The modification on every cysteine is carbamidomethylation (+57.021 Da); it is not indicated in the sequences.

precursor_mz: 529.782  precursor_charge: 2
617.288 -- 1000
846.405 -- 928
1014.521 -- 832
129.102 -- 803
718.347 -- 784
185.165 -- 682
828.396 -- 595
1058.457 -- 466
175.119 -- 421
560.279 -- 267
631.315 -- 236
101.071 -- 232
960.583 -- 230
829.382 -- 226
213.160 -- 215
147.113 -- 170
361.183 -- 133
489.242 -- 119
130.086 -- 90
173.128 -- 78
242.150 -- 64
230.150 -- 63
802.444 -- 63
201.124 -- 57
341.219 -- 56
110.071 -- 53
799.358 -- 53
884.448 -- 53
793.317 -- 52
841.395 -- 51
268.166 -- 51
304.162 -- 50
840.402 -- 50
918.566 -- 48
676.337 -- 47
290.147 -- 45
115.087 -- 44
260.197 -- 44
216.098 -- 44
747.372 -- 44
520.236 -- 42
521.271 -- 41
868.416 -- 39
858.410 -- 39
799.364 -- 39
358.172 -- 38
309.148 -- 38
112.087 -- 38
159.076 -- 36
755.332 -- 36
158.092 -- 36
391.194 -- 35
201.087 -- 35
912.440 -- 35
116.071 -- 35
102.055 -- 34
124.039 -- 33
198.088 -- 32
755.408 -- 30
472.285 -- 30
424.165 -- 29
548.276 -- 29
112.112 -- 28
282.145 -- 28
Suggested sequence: VIQSAAQADR
ID confidence: 99%
PTMs: none
Formula: C43H75N15O16
Calculated monoisotopic mass: 1057.5516 Da
Explained intensity: 51%
Backbone bonds with an ion: 8 of 9
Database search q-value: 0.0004
Measured neutral mass: 1057.549 Da
Residues the ladder does not order: V1-I2
Annotation: 101.071 imm(Q) | 112.087 imm(R-17) | 158.092 y1-17 | 159.076 internal SA | 175.119 y1 | 185.165 a2 | 198.088 internal QS-18 | 213.160 b2 | 216.098 internal QS | 242.150 internal IQ | 290.147 y2 | 341.219 b3 | 358.172 internal QSAA | 361.183 y3 | 489.242 y4 | 521.271 precursor-17(2+) | 560.279 y5 | 631.315 y6 | 718.347 y7 | 828.396 y8-18 | 829.382 y8-17 | 846.405 y8 | 884.448 b9

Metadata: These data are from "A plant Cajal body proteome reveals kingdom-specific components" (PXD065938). Sample source (organism): Nicotiana benthamiana. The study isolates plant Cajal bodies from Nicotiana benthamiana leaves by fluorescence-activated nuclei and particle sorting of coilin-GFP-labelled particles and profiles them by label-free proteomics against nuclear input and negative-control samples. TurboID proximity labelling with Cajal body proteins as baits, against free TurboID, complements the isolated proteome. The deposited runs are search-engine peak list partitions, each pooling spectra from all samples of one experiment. The sample: material: leaf nuclear fractions and isolated Cajal bodies; extract: fluorescence-activated sorted nuclei and particles, crosslink reversed; method: label-free, Orbitrap Exploris 480, top20 HCD; pooled peak list. The protease here was trypsin. Fragment m/z values are singly charged equivalents where a charge could be assigned, and as recorded otherwise.